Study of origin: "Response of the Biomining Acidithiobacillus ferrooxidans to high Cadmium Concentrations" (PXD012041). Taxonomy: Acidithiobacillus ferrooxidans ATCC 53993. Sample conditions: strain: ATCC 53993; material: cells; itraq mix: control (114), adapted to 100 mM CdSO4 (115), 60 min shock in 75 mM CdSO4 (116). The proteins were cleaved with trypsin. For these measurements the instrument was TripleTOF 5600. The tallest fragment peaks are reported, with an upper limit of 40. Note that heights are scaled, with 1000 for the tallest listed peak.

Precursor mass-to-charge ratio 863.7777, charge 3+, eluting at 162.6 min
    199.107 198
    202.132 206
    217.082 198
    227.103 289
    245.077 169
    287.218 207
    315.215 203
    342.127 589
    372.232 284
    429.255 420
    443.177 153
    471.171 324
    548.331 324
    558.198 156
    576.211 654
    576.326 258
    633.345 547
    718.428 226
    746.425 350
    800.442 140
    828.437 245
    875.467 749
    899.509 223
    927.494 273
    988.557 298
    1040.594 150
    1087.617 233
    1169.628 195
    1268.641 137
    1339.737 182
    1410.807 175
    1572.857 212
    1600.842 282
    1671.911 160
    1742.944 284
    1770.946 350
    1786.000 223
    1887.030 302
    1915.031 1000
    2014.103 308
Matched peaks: 576.211 y5, 202.132 b1 +(itraq4)-G, 315.215 b2 +I, 372.232 b3 +G, 429.255 b4 +G, 576.326 b5 +F, 633.345 b6 +G, 746.425 b7 +L, 875.467 b8 +E, 988.557 b9 +I, 1087.617 b10 +V, 1786.000 b16, 1915.031 b17 +E, 2014.103 b18 +V, 217.082 y2-18, 558.198 y5-18, 1410.807 b13-18, 828.437 b15-17(2+), 1169.628 b21-17(2+), 287.218 a2, 548.331 a5, 718.428 a7, 199.107 internal-PE-28, 227.103 internal-PE, 245.077 internal-ED, 342.127 internal-PED, 471.171 internal-PEDE
Proposed peptide: (itraq4)-GIGGFGLEIVGQRPFLEVPEDES (prob. 99%)
Modified residues: an iTRAQ 4-plex tag on the N-terminus | Calculated mass: 2588.3244 Da | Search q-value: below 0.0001 | Protein match: 3,4-dihydroxy-2-butanone 4-phosphate synthase (ribB, A0A2W1KJP2) | Position in protein: 355-377 | Neutral mass: 2588.311 Da